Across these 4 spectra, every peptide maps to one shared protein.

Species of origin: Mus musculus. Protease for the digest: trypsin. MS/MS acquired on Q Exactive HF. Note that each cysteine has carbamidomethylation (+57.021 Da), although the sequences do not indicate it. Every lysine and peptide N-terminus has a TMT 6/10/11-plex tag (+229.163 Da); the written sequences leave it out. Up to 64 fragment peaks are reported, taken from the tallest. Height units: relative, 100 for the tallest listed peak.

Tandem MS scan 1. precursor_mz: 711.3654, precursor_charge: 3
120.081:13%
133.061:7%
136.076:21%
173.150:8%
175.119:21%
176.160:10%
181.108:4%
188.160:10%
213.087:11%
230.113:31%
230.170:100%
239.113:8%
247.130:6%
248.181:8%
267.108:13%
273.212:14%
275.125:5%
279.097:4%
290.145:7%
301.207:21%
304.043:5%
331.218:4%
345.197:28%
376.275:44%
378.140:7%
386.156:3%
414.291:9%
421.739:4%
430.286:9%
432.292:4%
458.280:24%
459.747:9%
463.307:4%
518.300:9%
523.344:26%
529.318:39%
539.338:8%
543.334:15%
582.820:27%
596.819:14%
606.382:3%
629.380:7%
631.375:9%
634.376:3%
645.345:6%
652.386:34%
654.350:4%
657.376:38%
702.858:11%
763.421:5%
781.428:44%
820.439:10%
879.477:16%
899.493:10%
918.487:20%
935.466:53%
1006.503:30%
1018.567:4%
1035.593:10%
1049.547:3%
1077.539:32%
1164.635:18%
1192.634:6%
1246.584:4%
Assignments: 376.275 y1, 523.344 y2, 652.386 y3, 781.428 y4, 918.487 y5, 459.747 y5++, 345.197 b1, 458.280 b2, 529.318 b3, 657.376 b4, 820.439 b5, 935.466 b6, 1006.503 b7, 1077.539 b8, 634.376 y3-H2O, 763.421 y4-H2O, 430.286 a2, 629.380 a4, 1049.547 a8, 239.113 int HE-CO, 247.130 int HH-CO, 267.108 int HE, 275.125 int HH, 279.097 int YD, 120.081 imm F, 136.076 imm Y, 230.170 tag ion
Call: DLAQYDAAHHEEFK (secure)

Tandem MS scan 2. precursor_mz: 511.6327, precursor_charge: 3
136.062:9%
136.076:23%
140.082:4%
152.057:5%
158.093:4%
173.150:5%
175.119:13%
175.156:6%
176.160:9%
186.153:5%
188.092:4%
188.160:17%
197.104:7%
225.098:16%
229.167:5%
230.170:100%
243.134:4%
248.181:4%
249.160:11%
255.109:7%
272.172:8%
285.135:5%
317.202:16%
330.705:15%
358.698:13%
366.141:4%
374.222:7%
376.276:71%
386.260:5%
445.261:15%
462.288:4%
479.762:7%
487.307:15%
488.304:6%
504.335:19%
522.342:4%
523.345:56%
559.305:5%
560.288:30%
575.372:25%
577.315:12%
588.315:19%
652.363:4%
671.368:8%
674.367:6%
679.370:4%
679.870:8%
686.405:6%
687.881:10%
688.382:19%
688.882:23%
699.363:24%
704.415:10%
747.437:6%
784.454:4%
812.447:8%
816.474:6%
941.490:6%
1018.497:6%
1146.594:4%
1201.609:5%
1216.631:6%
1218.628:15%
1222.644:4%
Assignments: 376.276 y1, 504.335 y2, 575.372 y3, 704.415 y4, 487.307 y6++, 317.202 b1, 445.261 b2, 560.288 b3, 358.698 b4++, 479.762 b6++, 686.405 y4-H2O, 699.363 b4-NH3, 812.447 b5-NH3, 941.490 b6-NH3, 230.170 tag ion
Call: SQDRLEAQK (secure)

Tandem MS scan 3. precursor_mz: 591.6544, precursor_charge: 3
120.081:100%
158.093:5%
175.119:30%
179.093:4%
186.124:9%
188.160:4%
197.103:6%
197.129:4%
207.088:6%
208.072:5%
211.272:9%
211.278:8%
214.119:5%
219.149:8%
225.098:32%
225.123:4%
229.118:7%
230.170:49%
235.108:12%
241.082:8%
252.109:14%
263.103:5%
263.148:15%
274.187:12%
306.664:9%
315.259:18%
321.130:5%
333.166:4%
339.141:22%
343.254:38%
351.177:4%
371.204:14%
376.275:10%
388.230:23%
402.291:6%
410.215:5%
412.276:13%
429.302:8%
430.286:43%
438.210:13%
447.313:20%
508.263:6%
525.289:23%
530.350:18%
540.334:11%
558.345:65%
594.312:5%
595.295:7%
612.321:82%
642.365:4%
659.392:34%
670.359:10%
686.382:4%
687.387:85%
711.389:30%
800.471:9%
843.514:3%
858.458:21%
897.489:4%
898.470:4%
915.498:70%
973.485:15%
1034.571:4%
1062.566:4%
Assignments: 175.119 y1, 274.187 y2, 388.230 y3, 525.289 y4, 263.148 y4++, 612.321 y5, 306.664 y5++, 711.389 y6, 858.458 y7, 973.485 y8, 343.254 b1, 430.286 b2, 558.345 b3, 687.387 b4, 800.471 b5, 915.498 b6, 1062.566 b7, 158.093 y1-NH3, 371.204 y3-NH3, 508.263 y4-NH3, 594.312 y5-H2O, 595.295 y5-NH3, 412.276 b2-H2O, 540.334 b3-H2O, 670.359 b4-NH3, 897.489 b6-H2O, 898.470 b6-NH3, 315.259 a1, 402.291 a2, 530.350 a3, 659.392 a4, 1034.571 a7, 186.124 int NV-CO, 197.103 int SH-CO, 207.088 int SH-H2O, 214.119 int NV, 225.098 int SH, 229.118 int LD, 235.108 int DF-CO, 252.109 int HN, 263.103 int DF, 321.130 int SHN-H2O, 339.141 int SHN, 351.177 int HNV, 438.210 int VSHN, 120.081 imm F, 230.170 tag ion
Call: LSQELDFVSHNVR (secure)

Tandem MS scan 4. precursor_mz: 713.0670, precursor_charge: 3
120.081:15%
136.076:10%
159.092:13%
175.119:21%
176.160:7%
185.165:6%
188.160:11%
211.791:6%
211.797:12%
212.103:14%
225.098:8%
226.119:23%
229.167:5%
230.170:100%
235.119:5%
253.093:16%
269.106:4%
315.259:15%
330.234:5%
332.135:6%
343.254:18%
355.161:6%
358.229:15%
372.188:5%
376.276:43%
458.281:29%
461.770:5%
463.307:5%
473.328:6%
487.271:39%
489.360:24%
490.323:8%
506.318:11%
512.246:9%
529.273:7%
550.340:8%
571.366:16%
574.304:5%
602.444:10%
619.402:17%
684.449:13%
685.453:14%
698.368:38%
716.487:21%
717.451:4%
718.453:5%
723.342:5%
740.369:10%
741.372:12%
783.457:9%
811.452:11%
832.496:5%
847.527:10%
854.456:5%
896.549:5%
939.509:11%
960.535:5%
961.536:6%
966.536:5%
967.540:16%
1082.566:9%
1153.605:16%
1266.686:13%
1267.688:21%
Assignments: 376.276 y1, 489.360 y2, 602.444 y3, 716.487 y4, 847.527 y5, 358.229 b1, 487.271 b2, 698.368 b4, 811.452 b5, 939.509 b6, 1153.605 b8, 330.234 a1, 783.457 a5, 230.170 tag ion
Call: QEPNLQVDHMNLLK (secure)

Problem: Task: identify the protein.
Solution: Nucleobindin-1 (Nucb1, Q02819).

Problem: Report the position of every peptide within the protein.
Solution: LSQELDFVSHNVR (84-96), QEPNLQVDHMNLLK (122-135), DLAQYDAAHHEEFK (163-176), SQDRLEAQK (377-385).

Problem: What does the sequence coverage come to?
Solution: Sequence coverage: 50/459 residues, 11%.